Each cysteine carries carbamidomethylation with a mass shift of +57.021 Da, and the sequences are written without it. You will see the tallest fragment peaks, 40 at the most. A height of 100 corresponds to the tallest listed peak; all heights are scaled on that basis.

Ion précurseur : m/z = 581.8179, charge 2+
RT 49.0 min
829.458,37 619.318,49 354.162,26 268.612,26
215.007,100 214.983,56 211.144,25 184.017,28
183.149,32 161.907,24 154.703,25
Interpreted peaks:
| m/z | ion |
|---|---|
| 619.318 | y6 |
| 829.458 | y8 +PL |
Hits:
1. YGLPLVAACAK (0.60)

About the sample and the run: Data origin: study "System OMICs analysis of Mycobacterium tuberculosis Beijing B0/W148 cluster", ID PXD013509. The sample analysed here came from Mycobacterium tuberculosis. Sample details: material: cells; medium: Middlebrook 7H9 with OADC; extract: whole-cell lysate, in-gel trypsin digest. Cleaved with trypsin. Instrument = Q Exactive.